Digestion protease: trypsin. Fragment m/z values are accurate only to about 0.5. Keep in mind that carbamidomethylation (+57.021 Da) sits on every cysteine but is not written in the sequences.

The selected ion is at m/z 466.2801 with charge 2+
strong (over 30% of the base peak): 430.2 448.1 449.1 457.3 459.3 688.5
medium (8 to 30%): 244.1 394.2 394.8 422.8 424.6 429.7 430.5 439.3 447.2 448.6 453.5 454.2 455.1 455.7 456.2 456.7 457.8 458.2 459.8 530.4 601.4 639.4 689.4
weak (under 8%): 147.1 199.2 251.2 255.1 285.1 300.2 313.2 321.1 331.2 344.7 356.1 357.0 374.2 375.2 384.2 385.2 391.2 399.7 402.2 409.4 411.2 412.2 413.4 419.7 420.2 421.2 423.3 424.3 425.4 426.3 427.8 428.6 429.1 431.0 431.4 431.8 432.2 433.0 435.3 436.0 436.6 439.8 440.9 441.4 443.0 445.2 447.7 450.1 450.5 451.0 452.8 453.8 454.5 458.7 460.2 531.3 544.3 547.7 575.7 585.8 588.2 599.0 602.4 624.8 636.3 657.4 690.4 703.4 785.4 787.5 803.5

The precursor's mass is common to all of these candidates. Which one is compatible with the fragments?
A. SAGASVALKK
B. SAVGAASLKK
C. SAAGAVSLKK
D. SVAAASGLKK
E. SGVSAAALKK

SGVSAAALKK, labeled E.

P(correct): 99%
Identified fragments: 147.1 y1, 244.1 b3, 313.2 b4-18, 331.2 b4, 384.2 b5-18, 394.2 y8^2+, 402.2 b5, 422.8 y9^2+, 441.4 y4-18, 457.3 precursor-18^2+, 459.3 y4, 530.4 y5, 531.3 y5 isotope, 544.3 b7, 601.4 y6, 602.4 y6 isotope, 639.4 b8-18, 657.4 b8, 688.5 y7, 689.4 y7 isotope, 785.4 b9